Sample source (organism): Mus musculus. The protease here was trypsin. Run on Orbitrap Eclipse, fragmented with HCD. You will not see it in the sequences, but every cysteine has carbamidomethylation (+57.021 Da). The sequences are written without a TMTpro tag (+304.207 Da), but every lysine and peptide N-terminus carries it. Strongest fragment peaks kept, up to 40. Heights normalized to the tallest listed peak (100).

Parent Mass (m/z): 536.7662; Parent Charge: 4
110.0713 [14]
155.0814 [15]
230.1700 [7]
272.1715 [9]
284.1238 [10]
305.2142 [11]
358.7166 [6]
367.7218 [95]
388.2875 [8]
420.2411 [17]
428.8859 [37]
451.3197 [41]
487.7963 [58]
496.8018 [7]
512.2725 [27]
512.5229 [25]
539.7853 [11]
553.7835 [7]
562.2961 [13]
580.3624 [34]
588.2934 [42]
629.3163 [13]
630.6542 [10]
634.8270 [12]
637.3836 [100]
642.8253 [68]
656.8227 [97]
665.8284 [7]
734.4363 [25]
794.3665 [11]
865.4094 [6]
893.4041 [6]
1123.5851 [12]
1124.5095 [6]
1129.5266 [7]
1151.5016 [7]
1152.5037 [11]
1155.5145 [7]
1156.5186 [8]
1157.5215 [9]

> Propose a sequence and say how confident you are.
DCVDRGVS[+79.9663]HPGEK (firm)

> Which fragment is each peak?
y3 (637.3836) | b9-98(2+) (656.8227) | y4(2+) (367.7218) | b8-98(2+) (588.2934) | y1 (451.3197) | y2 (580.3624) | precursor-98(4+) (512.2725) | precursor-98(4+) iso1 (512.5229) | y4 (734.4363) | b1 (420.2411) | PG internal (155.0814) | imm H (110.0713) | whole tag (305.2142) | b4 (794.3665) | PGE internal (284.1238) | b7(2+) (553.7835) | y4-18(2+) (358.7166)